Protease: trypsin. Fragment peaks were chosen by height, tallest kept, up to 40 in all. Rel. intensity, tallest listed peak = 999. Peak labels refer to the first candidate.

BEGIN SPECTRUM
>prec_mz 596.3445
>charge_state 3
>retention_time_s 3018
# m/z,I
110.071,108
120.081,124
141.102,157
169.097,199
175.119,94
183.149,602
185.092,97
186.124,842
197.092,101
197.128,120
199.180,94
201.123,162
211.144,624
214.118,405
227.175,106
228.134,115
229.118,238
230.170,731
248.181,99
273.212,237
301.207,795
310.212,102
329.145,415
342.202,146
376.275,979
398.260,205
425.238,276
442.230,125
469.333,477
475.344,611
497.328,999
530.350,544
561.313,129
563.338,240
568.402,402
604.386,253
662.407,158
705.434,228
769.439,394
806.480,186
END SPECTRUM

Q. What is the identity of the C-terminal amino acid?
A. K, lysine.

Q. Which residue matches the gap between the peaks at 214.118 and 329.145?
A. The gap equals 115.027 and corresponds to aspartate (D), which has a residue mass of 115.027.

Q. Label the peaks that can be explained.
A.
  376.275 y1+
  475.344 y2+
  604.386 y3+
  705.434 y4+
  806.480 y5+
  214.118 b2+
  329.145 b3+
  442.230 b4+
  197.092 b2-NH3+
  186.124 a2+
  342.202 int. DII
  230.170 cleaved tag

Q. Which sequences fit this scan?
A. NVDIILNAQTTEVK[+229.1629] (0.99)

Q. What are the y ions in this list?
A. y1, y2, y3, y4 and y5.